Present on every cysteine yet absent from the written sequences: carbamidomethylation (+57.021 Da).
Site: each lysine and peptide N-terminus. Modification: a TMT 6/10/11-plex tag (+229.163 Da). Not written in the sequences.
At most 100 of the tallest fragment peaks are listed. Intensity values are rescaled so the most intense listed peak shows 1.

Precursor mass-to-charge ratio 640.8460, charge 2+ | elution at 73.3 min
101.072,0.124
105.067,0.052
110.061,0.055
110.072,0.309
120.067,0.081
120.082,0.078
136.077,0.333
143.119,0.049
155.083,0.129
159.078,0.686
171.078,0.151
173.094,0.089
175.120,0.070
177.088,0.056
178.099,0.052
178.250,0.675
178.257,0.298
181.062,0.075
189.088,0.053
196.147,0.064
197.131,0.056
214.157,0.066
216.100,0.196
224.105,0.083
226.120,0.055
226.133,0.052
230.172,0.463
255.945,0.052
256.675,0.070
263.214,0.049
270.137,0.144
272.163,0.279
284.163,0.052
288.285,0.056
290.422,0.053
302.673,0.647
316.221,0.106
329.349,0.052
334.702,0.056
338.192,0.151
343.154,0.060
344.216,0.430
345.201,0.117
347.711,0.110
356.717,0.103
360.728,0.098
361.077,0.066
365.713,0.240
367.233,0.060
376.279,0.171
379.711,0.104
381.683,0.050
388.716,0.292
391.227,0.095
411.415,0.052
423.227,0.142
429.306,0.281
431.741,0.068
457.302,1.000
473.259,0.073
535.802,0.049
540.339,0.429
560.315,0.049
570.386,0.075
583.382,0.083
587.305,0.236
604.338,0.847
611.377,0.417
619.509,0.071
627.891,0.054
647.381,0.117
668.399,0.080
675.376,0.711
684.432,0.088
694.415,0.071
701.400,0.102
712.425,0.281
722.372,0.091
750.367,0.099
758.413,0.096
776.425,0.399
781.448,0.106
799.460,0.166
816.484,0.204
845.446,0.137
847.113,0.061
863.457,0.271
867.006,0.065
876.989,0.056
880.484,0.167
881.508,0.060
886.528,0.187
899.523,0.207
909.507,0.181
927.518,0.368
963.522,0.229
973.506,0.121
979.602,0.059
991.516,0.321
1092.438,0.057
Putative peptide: NLM[+15.9949]ATSQIGT 99%
Modified residues: oxidation on M3; Molecular formula: C50[13C]4H94N13[15N]O19S; Calculated mass: 1279.6645 Da; Backbone bonds with an ion: 9 of 9; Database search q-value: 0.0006; Species: Desulfitobacterium hafniense; Termini: one end was not made by the enzyme
Peak assignments: y1 (120.067), y2 (177.088), b1 (344.216), b2 (457.302), b3 (604.338), b4 (675.376), b5 (776.425), b6 (863.457), b7 (991.516), y2-H2O (159.078), y3-H2O (272.163), b3-CH4SO (540.339), b4-CH4SO (611.377), b5-CH4SO (712.425), b5-H2O (758.413), b6-CH4SO (799.460), b6-H2O (845.446), b7-CH4SO (927.518), b7-H2O (973.506), a1 (316.221), a2 (429.306), a4 (647.381), a7 (963.522), immonium Q (101.072), cleaved tag (230.172)

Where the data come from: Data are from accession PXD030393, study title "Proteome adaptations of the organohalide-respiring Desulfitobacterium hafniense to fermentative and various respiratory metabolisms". Species of origin: Desulfitobacterium hafniense DCB-2. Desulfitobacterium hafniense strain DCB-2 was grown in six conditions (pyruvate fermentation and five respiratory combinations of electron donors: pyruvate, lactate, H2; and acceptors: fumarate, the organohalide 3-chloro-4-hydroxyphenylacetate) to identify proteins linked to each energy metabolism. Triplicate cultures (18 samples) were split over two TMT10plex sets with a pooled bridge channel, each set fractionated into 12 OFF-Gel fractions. Conditions of this sample: strain: DCB-2; material: cells; extract: OFF-Gel peptide fraction; fraction: 04. Cleaved with trypsin. Tandem mass spectra were obtained on Orbitrap Fusion Lumos by means of HCD fragmentation.